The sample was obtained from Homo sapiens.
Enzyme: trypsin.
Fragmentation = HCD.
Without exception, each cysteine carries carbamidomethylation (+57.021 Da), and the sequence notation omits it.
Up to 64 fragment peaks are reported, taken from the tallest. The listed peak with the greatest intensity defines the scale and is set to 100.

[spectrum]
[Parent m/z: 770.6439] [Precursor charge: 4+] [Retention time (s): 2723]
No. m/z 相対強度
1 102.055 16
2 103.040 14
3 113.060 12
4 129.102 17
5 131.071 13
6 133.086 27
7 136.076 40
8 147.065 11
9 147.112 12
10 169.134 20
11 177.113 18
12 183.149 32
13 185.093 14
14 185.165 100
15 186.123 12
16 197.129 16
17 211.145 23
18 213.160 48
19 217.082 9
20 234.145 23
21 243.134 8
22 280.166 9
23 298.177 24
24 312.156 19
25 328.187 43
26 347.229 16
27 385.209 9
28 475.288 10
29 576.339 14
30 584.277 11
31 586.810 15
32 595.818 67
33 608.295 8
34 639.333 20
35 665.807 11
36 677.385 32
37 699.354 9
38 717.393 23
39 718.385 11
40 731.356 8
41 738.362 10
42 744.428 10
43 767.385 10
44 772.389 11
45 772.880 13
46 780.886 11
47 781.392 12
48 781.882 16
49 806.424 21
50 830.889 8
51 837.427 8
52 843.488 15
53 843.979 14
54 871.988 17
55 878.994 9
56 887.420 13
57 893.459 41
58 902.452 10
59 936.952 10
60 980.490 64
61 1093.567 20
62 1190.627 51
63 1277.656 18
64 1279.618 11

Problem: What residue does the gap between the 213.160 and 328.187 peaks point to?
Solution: A gap of 115.027 fits aspartate (D), residue mass 115.027.

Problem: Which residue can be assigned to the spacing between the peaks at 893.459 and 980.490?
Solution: Here the gap is 87.031, a match for serine (S) with its residue mass of 87.032.

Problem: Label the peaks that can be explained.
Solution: 147.112 is y1, 234.145 is y2, 347.229 is y3, 475.288 is y4, 576.339 is y5, 677.385 is y6, 806.424 is y7, 893.459 is y8, 980.490 is y9, 1093.567 is y10, 1190.627 is y11, 595.818 is y11++, 1277.656 is y12, 639.333 is y12++, 213.160 is b2, 328.187 is b3, 699.354 is b14++, 780.886 is b15++, 837.427 is b16++, 129.102 is y1-H2O, 586.810 is y11-H2O++, 936.952 is b18-NH3++, 185.165 is a2, 169.134 is internal PV-CO, 183.149 is internal PL-CO, 185.093 is internal SP, 186.123 is internal GK, 197.129 is internal PV, 211.145 is internal PL, 217.082 is internal ES, 243.134 is internal LE, 280.166 is internal PVT-H2O, 298.177 is internal PVT, 312.156 is internal DPV, 385.209 is internal SPLS, 102.055 is imm(E), 136.076 is imm(Y), 781.392 is b15++ isotope

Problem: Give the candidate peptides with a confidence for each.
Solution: VIDPVTGKPCAGTTYLESPLSSETTQLSK (99%)

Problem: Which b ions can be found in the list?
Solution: b2, b3, b14, b15 and b16.

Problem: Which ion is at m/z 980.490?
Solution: m/z: 980.490 | Ion: y9 | Description: the last 9 residues (SSETTQLSK), charge 1+

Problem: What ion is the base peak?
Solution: m/z 185.165: a2, the first 2 residues (VI), charge 1+, minus CO.

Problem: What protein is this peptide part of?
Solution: Small ribosomal subunit protein uS17m (MRPS17, Q9Y2R5), residues 91 to 119.